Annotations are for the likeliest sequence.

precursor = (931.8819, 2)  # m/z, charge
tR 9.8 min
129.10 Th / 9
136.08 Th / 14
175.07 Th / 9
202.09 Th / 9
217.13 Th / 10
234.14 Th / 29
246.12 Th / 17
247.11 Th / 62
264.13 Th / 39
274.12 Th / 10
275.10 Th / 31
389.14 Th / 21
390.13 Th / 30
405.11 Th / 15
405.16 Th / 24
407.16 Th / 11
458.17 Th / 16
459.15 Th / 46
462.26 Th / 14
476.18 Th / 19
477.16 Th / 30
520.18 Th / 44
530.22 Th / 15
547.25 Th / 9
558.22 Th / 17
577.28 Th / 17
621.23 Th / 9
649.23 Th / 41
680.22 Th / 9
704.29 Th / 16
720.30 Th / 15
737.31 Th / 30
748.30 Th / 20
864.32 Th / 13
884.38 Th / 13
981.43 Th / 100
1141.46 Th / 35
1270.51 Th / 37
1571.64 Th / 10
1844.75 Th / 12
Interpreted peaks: 129.10 = y1-H2O | 136.08 = immonium Y | 234.14 = y2 | 264.13 = a2 | 274.12 = b2-H2O | 275.10 = b2-NH3 | 389.14 = b3-H2O | 390.13 = b3-NH3 | 405.11 = int. C[+57.0215]DE | 405.16 = int. C[+57.0215]PF | 407.16 = b3 | 462.26 = y4 | 476.18 = b4-H2O | 477.16 = b4-NH3 | 520.18 = int. PFC[+57.0215]D | 577.28 = y5 | 649.23 = int. PFC[+57.0215]DE | 704.29 = b6-H2O | 737.31 = y6 | 748.30 = int. PFC[+57.0215]DEV | 864.32 = b7-H2O | 884.38 = y7 | 981.43 = y8 | 1141.46 = y9 | 1270.51 = y10 | 1571.64 = y13
Call: QYDSVEC[+57.0215]PFC[+57.0215]DEVSK (high)
Modifications: carbamidomethylation on C7 and carbamidomethylation on C10
Chemical formula: C78H115N19O30S2
Matched intensity: 73%
Backbone bonds with an ion: 10 of 14
Precursor neutral mass: 1861.749 Da
Order taken from the database: Q1-Y2, S4-V5, E12-V13, S14-K15

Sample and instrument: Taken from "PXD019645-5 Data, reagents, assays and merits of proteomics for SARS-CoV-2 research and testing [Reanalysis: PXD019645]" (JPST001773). Digestion: trypsin. Recorded on Orbitrap Fusion Lumos.